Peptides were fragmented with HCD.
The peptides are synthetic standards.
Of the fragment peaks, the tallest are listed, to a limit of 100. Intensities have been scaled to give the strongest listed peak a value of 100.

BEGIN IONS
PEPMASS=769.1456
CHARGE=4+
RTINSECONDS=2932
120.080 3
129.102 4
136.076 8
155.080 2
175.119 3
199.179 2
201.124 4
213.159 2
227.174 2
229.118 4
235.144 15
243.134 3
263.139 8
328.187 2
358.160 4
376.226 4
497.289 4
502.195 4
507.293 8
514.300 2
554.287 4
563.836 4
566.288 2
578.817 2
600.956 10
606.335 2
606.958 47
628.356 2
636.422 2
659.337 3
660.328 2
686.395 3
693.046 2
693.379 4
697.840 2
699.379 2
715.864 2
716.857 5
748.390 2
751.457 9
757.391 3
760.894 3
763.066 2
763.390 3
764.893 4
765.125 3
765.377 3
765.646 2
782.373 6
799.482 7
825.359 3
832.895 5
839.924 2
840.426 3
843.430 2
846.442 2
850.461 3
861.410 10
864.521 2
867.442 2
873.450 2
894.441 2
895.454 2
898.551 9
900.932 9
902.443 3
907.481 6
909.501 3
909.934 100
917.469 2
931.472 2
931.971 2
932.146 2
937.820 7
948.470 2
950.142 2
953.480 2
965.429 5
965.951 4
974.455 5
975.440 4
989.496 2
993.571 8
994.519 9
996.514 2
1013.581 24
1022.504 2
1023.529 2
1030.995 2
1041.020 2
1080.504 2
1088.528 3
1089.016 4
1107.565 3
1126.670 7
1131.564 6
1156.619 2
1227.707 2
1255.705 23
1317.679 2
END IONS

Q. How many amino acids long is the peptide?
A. 28 residues in total.

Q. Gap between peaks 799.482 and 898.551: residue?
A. A gap of 99.069 fits valine (V), residue mass 99.068.

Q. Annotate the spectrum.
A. {"y1+ +R": 175.12, "y5+": 606.34, "y7+ +PF": 850.46, "y8+ +G": 907.48, "y9+ +S": 994.52, "y10+ +H": 1131.56, "y10++": 566.29, "y12+ +SV": 1317.68, "y12++": 659.34, "y13++ +D": 716.86, "y14++ +M": 782.37, "y15++ +T": 832.90, "y16++ +G": 861.41, "y17++ +P": 909.93, "y17+++": 606.96, "y18++ +E": 974.46, "y19++ +L": 1031.00, "y26+++": 937.82, "b2+ +YV": 263.14, "b6+": 686.40, "b7+ +L": 799.48, "b8+ +V": 898.55, "b9+ +D": 1013.58, "b9++": 507.29, "b10+ +L": 1126.67, "b10++": 563.84, "b11+ +E": 1255.71, "b11++": 628.36, "y17-H2O++": 900.93, "y18-NH3++": 965.95, "a2+": 235.14, "a11+": 1227.71, "parent-NH3++++": 764.89, "int(PG)": 155.08, "int(DL-CO)": 201.12, "int(VL)": 213.16, "int(DL)": 229.12, "int(LE)": 243.13, "int(LVD)": 328.19, "int(DLE)": 358.16, "int(PGTMD)": 502.20, "int(PRAVLV)": 636.42, "immonium F": 120.08, "immonium Y": 136.08}

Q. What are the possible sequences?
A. YVPRAVLVDLEPGTMDSVHSGPFGQVFR
Posterior probability: 99%
Lower-ranked matches: none in contention

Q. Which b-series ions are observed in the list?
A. b2, b6, b7, b8, b9, b10 and b11.

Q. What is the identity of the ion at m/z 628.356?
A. The identity of the m/z 628.356 peak is b11++: the first 11 residues (YVPRAVLVDLE), charge 2+.